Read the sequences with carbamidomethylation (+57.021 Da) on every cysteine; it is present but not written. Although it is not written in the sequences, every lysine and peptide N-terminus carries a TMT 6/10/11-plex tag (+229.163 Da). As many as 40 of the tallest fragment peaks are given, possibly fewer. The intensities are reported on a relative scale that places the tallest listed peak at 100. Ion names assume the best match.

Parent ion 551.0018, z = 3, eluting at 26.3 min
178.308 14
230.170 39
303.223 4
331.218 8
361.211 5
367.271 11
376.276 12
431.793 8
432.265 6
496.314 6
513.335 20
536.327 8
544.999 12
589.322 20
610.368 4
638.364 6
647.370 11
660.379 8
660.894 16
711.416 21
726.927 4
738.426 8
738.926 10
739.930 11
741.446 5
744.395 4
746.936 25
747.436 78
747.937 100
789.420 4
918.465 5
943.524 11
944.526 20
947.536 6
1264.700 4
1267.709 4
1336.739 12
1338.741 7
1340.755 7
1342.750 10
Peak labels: 230.170: cleaved tag, 303.223: a1, 331.218: b1, 367.271: y2(2+), 376.276: y1, 431.793: y3(2+), 432.265: b2, 496.314: y4(2+), 544.999: prec-H2O(3+), 610.368: y6(2+), 638.364: b7(2+), 660.379: b4, 660.894: y7(2+), 789.420: b5, 918.465: b6
Peptide call: TTVEEEKK
Assignment confidence: 99%
Formula: C64[13C]12H130N13[15N]3O23
Theoretical neutral mass: 1649.9808 Da
Cleavages seen: 6 of 7
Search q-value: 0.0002
Protein: Dehydrin ERD14 (ERD14, P42763)
Residues: 175-182
Protein's organism: Arabidopsis thaliana
Precursor neutral mass: 1649.984 Da

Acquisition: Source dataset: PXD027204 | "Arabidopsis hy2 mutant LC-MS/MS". Organism of origin: Arabidopsis thaliana. Digestion: trypsin. Spectra were recorded on Orbitrap Fusion Lumos using HCD fragmentation.